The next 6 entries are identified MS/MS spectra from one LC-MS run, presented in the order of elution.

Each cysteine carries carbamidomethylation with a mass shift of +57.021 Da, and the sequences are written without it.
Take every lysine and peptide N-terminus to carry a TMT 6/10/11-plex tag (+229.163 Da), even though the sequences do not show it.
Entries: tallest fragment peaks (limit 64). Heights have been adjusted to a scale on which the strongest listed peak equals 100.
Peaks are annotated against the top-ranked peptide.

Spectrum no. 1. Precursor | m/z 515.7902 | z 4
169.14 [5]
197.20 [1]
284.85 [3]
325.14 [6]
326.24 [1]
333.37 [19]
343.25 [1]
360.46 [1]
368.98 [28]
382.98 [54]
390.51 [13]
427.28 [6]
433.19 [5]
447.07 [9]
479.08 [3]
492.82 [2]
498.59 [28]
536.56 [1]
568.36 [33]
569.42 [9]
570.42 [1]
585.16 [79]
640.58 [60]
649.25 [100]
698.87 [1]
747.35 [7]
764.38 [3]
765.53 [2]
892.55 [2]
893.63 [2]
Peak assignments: {"479.08": "y6(2+)", "585.16": "y8(2+) +PD", "390.51": "y8(3+)", "649.25": "y9(2+) +Q", "433.19": "y9(3+)", "498.59": "y11(3+) +PV", "343.25": "b1 +L", "568.36": "b3 +PQ", "284.85": "b3(2+)", "333.37": "b4(2+) +P", "764.38": "b5 +V", "382.98": "b5(2+)", "892.55": "b6 +Q", "447.07": "b6(2+)", "569.42": "b3 iso1", "765.53": "b5 iso1"}
Putative peptide: LPQPVQPDPVSHCK
Confidence: 90%
Runners-up: nothing close
Modifications: only the fixed ones
Chemical formula: C86[13C]8H152N22[15N]2O25S
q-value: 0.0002
From protein: Integrin beta-1 (ITGB1, P05556)
Species: Homo sapiens
Measured neutral mass: 2059.132 Da

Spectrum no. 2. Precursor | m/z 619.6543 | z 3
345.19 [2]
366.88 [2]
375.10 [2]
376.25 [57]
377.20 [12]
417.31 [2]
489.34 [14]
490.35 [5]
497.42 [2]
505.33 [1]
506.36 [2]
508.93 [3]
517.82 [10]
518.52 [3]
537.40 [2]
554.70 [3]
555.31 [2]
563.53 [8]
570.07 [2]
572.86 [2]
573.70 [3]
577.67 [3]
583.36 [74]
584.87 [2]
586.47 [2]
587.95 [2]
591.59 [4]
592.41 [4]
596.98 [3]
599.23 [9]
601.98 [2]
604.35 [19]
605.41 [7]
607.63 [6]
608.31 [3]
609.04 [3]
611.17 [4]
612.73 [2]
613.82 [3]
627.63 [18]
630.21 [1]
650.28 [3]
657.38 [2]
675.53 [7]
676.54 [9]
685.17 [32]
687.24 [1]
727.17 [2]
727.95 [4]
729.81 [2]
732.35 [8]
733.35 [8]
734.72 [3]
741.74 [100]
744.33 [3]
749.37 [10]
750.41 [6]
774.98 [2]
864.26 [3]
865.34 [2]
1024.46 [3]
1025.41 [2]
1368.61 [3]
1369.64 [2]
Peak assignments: {"376.25": "y1 +K", "489.34": "y2 +I", "604.35": "y3 +D", "675.53": "y4 +A", "650.28": "b4", "749.37": "b5 +V", "1024.46": "b7 +DC", "627.63": "b10(2+) +TGA", "1368.61": "b11 +D", "685.17": "b11(2+)", "741.74": "b12(2+) +I", "732.35": "y5 or b12-H2O(2+)", "377.20": "y1 iso1", "490.35": "y2 iso1", "605.41": "y3 iso1", "1025.41": "b7 iso1", "1369.64": "b11 iso1"}
Putative peptide: GDTFVDCTGADIK
Confidence: 99%
Runners-up: nothing close
Modifications: only the fixed ones
Chemical formula: C74[13C]8H131N17[15N]2O27S
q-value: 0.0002
From protein: SHC SH2 domain-binding protein 1 (SHCBP1, Q8NEM2)
Species: Homo sapiens
Measured neutral mass: 1855.941 Da

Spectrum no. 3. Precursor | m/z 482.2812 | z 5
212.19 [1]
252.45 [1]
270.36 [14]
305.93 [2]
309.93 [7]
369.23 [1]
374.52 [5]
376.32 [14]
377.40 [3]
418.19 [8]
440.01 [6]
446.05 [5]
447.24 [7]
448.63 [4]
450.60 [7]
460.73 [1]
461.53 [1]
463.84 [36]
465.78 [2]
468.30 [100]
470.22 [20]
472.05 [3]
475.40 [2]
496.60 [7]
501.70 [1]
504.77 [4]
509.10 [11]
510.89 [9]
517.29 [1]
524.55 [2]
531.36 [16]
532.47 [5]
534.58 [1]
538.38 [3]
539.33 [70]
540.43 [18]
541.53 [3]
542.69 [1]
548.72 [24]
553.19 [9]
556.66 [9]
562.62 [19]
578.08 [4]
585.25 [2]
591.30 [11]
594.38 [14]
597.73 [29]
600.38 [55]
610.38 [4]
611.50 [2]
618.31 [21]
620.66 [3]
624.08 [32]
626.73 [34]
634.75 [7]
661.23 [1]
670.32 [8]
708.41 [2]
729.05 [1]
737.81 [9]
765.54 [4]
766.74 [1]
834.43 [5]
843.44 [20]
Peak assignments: {"376.32": "y1 +K", "539.33": "y2 +Y", "270.36": "y2(2+)", "610.38": "y3 +A", "708.41": "y10(2+)", "510.89": "y11(3+) +N", "597.73": "y13(3+) +FL", "626.73": "y14(3+) +S", "418.19": "b2 +TS", "531.36": "b3 +L", "618.31": "b4 +S", "737.81": "b11(2+)", "843.44": "b13(2+) +PN", "600.38": "b4-H2O", "377.40": "y1 iso1", "532.47": "b3 iso1", "540.43": "y2 iso1", "611.50": "y3 iso1"}
Putative peptide: TSLSFLNRPDLPNLAYK
Confidence: 99%
Runners-up: nothing close
Modifications: only the fixed ones
Chemical formula: C105[13C]8H181N25[15N]2O30
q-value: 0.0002
From protein: Palmitoyl-protein thioesterase ABHD10, mitochondrial (ABHD10, Q9NUJ1)
Species: Homo sapiens
Measured neutral mass: 2406.370 Da

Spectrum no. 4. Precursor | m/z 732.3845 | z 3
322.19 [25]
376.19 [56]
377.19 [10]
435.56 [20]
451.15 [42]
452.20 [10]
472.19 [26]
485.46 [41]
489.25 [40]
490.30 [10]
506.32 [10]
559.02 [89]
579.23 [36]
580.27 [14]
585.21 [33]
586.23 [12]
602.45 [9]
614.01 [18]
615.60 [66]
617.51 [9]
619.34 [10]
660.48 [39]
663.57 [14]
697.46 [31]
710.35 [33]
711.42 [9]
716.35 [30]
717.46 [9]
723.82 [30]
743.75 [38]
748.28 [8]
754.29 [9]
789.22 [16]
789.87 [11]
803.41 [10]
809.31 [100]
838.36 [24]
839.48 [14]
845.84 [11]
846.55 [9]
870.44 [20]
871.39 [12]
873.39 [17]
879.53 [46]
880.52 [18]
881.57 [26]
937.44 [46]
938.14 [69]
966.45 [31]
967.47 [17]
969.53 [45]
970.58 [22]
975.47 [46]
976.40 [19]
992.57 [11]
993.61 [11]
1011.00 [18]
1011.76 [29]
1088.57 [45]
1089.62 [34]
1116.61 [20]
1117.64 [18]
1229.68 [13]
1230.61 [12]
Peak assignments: {"322.19": "y2 +FR", "451.15": "y3 +E", "579.23": "y4 +Q", "710.35": "y5 +M", "838.36": "y6 +Q", "966.45": "y7 +Q", "614.01": "y9(2+) +FL", "663.57": "y10(2+) +V", "660.48": "b4", "870.44": "b6 +PI", "969.53": "b7 +V", "1116.61": "b8 +F", "559.02": "b8(2+)", "1229.68": "b9 +L", "615.60": "b9(2+)", "743.75": "b11(2+) +QQ", "809.31": "b12(2+) +M", "937.44": "b14(2+) +QE", "1011.00": "b15(2+) +F", "452.20": "y3 iso1", "580.27": "y4 iso1", "711.42": "y5 iso1", "839.48": "y6 iso1", "871.39": "b6 iso1", "967.47": "y7 iso1", "970.58": "b7 iso1", "1230.61": "b9 iso1"}
Putative peptide: DVSEPIVFLQQMQEFR
Confidence: 99%
Runners-up: nothing close
Modifications: only the fixed ones
Chemical formula: C96[13C]4H156N23[15N]O29S
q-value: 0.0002
From protein: E3 ubiquitin-protein ligase TRIM13 (TRIM13, O60858)
Species: Homo sapiens
Measured neutral mass: 2194.132 Da

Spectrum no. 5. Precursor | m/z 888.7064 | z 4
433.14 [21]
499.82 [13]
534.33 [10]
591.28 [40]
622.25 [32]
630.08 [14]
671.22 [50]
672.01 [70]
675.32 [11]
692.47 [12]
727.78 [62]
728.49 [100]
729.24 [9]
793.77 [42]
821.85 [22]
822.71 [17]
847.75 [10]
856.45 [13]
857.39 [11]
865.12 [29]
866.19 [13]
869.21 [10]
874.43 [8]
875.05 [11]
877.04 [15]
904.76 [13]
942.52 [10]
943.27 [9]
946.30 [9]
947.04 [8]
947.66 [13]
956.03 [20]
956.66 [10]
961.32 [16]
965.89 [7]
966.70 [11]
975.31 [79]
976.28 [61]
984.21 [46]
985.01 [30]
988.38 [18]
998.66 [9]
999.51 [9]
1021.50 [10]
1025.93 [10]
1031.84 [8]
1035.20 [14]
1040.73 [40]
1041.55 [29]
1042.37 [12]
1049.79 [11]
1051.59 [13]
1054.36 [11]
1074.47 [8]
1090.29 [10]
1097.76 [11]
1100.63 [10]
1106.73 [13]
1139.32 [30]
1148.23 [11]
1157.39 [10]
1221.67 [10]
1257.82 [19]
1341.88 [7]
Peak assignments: {"433.14": "y2 +GK", "534.33": "y3 +T", "591.28": "y4 +G", "692.47": "y5 +T", "984.21": "y16(2+)", "1049.79": "y17(2+) +M", "675.32": "b4", "998.66": "b7 +PIL", "1341.88": "b10 +DEV", "1040.73": "b16(2+) or y8"}
Putative peptide: SVVCPILDEVIMGYNCTIFAYGQTGTGK
Confidence: 90%
Runners-up: nothing close
Modifications: only the fixed ones
Chemical formula: C152[13C]8H253N35[15N]2O47S3
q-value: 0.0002
From protein: Kinesin-like protein KIF11 (KIF11, P52732)
Species: Homo sapiens
Measured neutral mass: 3550.796 Da

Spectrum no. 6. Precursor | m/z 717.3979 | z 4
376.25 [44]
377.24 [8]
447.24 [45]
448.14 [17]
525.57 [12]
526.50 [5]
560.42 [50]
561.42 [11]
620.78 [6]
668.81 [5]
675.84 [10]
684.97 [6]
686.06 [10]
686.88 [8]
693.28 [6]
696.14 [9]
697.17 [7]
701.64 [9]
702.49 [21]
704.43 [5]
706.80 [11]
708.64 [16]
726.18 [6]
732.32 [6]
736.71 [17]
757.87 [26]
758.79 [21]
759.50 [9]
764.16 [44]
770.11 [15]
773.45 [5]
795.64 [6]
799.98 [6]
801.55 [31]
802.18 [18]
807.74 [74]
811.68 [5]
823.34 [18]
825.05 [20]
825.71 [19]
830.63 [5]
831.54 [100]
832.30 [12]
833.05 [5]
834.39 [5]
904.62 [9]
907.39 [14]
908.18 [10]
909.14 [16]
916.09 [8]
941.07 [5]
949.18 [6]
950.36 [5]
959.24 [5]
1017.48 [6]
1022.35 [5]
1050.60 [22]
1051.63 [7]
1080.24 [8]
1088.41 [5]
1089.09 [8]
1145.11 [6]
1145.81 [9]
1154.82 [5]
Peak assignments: {"376.25": "y1 +K", "447.24": "y2 +A", "560.42": "y3 +I", "675.84": "y10(2+)", "909.14": "y14(2+)", "834.39": "b6", "1050.60": "b8 +DT", "702.49": "b11(2+) +PQQ", "823.34": "b13(2+) +LQ", "916.09": "b15(2+) +SV", "377.24": "y1 iso1", "448.14": "y2 iso1", "1051.63": "b8 iso1"}
Putative peptide: LMSSSVDTPQQLQSVFESLIAK
Confidence: 90%
Runners-up: nothing close
Modifications: only the fixed ones
Chemical formula: C121[13C]8H214N28[15N]2O40S
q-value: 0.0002
From protein: 1-phosphatidylinositol 3-phosphate 5-kinase (PIKFYVE, Q9Y2I7)
Species: Homo sapiens
Measured neutral mass: 2865.562 Da

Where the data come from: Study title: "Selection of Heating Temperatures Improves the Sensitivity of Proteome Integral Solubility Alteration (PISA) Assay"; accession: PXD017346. The sample is from Homo sapiens. Experimental condition: material: cell line lysate. Proteins were subjected to digestion with trypsin. Spectra were acquired by CID fragmentation; the instrument was Orbitrap Fusion. Fragment masses are of low resolution, good to about 0.5 m/z.